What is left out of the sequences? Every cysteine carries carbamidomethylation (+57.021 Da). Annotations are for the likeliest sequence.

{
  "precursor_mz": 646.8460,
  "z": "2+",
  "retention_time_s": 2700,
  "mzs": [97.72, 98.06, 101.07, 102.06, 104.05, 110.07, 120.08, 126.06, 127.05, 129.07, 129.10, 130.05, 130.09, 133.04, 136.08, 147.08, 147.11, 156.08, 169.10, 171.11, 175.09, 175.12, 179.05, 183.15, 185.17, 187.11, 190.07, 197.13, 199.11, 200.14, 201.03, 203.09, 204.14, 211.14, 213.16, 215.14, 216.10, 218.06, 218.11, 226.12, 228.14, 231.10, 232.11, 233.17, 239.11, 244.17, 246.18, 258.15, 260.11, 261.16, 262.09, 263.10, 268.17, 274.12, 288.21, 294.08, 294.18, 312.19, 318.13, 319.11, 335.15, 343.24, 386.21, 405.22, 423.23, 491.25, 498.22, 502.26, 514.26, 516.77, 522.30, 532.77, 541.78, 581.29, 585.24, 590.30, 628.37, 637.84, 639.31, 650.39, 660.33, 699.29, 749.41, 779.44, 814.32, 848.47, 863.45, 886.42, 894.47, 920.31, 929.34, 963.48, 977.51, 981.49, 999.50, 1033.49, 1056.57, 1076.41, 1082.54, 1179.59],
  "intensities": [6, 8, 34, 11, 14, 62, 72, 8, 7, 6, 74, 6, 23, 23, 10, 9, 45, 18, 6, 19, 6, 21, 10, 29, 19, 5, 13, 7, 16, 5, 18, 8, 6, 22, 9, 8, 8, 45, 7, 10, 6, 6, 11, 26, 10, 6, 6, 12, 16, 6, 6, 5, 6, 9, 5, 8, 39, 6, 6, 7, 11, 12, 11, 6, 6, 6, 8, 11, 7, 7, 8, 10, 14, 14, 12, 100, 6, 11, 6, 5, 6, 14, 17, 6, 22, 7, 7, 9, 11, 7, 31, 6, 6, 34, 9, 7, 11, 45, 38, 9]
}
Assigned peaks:
m/z 147.11: y1
m/z 294.18: y2
m/z 423.23: y3
m/z 522.30: y4
m/z 650.39: y5
m/z 779.44: y6
m/z 894.47: y7
m/z 981.49: y8
m/z 491.25: y8++
m/z 1082.54: y9
m/z 541.78: y9++
m/z 1179.59: y10
m/z 590.30: y10++
m/z 211.14: b2
m/z 312.19: b3
m/z 514.26: b5
m/z 386.21: b7++
m/z 999.50: b9
m/z 129.10: y1-H2O
m/z 130.09: y1-NH3
m/z 405.22: y3-H2O
m/z 963.48: y8-H2O
m/z 532.77: y9-H2O++
m/z 581.29: y10-H2O++
m/z 183.15: a2
m/z 637.84: parent-H2O++
m/z 102.06: imm E
m/z 120.08: imm F
Candidates, best first:
- LPTSDEKVEFK (confidence 99%)
Modified residues: none; Chemical formula: C58H93N13O20; Error: +8.9 ppm; Matched intensity: 42%; Bonds covered: 10 of 10; Protein match: Uncharacterized protein (NEMVEDRAFT_v1g243872, A7SA07); Residues: 36-46; Organism: Nematostella vectensis; Observed mass: 1291.677 Da; Stretches of unproven order: none

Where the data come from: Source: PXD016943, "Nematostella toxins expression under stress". organism=Nematostella vectensis. Conditions of this sample: material: whole polyps (3 females pooled); strain: North Carolina population; treatment: control (20 °C, normal conditions). The digesting enzyme was trypsin. Instrument: Q Exactive (fragmentation by HCD).